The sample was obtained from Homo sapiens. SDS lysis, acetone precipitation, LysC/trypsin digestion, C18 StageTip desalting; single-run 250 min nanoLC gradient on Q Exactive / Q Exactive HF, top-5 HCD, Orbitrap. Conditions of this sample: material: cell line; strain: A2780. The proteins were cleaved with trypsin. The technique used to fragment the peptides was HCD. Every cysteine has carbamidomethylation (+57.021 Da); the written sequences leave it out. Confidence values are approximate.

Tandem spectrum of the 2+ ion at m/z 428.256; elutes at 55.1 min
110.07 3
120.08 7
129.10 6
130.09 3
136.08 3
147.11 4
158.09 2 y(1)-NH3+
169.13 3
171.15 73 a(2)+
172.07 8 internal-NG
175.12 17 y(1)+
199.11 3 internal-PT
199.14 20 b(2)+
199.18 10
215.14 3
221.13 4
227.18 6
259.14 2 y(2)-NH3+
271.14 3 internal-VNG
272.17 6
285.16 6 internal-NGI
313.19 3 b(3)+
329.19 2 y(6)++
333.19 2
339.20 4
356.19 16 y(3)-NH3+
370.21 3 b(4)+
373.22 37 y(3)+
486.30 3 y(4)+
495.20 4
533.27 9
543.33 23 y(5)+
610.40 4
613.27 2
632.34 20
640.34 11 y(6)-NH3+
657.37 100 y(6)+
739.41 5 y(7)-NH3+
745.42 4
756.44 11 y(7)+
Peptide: VVNGIPTR
Estimated probability: 99%
Mods: none | Explained intensity: 77% | Taxon: Homo sapiens | Residues the ladder does not order: P6-T7